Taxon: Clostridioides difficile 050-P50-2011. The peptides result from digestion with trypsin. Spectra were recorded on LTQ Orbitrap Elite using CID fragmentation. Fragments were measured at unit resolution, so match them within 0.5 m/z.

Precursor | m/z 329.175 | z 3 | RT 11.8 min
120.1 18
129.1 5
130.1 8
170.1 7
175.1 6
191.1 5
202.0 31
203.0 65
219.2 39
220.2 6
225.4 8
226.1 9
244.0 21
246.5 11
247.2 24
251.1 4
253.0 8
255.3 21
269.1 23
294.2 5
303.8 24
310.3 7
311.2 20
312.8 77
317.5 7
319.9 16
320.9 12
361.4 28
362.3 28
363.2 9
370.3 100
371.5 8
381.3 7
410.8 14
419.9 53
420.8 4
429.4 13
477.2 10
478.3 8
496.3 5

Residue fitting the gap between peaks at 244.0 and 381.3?
With a residue mass of 137.1, histidine (H) matches the gap of 137.3.

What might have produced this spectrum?
FVDDKHPK - 99%

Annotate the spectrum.
y6^2 = 370.3 | y5^2 = 312.8 | y7^2 = 419.9 | a2 = 219.2 | b2 = 247.2 | y2 = 244.0 | y4^2 = 255.3 | immonium F = 120.1 | b4 = 477.2 | y2-H2O = 226.1 | y1-NH3 = 130.1 | y3 = 381.3 | y1-H2O = 129.1 | y3^2 = 191.1

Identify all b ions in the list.
b2 and b4.

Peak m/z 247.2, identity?
Identity of m/z 247.2: b2 - the first 2 residues (FV), charge 1+.

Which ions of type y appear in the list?
y2, y3, y4, y5, y6 and y7.

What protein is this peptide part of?
Membrane protein (BN1095_460045, A0A031WHI2), residues 297 to 304.